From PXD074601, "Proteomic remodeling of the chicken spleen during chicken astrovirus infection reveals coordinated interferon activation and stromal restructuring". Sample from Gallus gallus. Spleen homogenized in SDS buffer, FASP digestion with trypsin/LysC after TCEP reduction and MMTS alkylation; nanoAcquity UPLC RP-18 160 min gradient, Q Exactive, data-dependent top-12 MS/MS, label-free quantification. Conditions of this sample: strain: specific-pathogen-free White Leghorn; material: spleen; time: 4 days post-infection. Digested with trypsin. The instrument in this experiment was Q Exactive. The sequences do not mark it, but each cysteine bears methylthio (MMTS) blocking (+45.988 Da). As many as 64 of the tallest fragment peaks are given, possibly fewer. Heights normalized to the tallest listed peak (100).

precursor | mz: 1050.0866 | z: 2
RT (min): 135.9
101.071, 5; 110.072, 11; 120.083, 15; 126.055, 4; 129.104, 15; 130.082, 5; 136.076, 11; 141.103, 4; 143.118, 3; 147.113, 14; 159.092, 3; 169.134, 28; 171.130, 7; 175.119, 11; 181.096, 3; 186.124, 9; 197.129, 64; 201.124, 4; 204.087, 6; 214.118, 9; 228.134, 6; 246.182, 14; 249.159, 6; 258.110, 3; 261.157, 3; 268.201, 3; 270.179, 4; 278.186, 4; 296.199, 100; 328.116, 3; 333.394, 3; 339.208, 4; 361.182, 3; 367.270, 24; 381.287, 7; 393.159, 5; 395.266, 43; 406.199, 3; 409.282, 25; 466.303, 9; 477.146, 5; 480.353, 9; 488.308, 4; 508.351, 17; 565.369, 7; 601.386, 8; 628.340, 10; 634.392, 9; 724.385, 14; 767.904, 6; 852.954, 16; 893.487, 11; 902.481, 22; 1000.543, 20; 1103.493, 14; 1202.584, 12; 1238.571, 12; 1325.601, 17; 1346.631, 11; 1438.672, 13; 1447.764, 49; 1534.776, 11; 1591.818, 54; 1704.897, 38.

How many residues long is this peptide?
Its length is 19 residues.

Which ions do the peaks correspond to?
129.10 (y1-H2O), 136.08 (immonium Y), 147.11 (y1), 169.13 (a2), 197.13 (b2), 246.18 (y2), 268.20 (a3), 270.18 (int. VLG), 278.19 (b3-H2O), 296.20 (b3), 367.27 (a4), 395.27 (b4), 406.20 (int. EYL), 409.28 (int. PVVL), 466.30 (int. PVVLG), 480.35 (a5), 488.31 (y4), 508.35 (b5), 565.37 (b6), 601.39 (y5), 634.39 (b7-H2O), 724.39 (y12^2+), 767.90 (y13^2+), 852.95 (y15^2+), 893.49 (y7), 902.48 (y16^2+), 1000.54 (y18^2+), 1447.76 (y12), 1534.78 (y13), 1591.82 (y14), 1704.90 (y15)

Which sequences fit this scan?
VPVVLGSPDDVKEYLEIVK
How sure: confident